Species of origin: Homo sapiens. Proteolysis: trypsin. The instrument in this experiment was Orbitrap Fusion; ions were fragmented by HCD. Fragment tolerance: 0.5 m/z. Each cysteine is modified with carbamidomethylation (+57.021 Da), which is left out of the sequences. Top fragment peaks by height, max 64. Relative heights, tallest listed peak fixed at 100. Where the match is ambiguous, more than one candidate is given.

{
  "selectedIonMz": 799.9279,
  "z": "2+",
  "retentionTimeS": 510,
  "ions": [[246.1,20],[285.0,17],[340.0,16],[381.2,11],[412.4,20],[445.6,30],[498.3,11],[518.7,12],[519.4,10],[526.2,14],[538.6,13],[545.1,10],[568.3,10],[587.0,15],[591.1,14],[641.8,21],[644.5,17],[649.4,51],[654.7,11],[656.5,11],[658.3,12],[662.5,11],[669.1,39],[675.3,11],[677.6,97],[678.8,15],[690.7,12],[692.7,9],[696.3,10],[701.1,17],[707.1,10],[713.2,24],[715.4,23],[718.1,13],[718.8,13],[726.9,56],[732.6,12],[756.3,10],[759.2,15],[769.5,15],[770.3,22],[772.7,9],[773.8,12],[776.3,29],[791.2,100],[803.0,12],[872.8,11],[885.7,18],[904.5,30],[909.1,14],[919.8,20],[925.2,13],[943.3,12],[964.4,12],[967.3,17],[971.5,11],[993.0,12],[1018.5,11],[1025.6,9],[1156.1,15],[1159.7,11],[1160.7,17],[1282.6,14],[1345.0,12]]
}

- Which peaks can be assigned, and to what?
  246.1 is y2, 445.6 is y4, 675.3 is y6, 1159.7 is y10, 568.3 is b5, 696.3 is b6, 1025.6 is b9, 1282.6 is b11, 677.6 is b12++, 726.9 is b13++, 658.3 is y6-NH3, 285.0 is b3-H2O, 791.2 is precursor-H2O++

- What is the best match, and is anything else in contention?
  1) SSQHKQDLTEKAVK (confident)

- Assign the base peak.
  The peak at m/z 791.2 is assigned to precursor-H2O++, which represents the whole peptide after loss of water.

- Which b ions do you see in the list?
  b5, b6, b9, b11, b12 and b13.

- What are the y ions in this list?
  y2, y4, y6 and y10.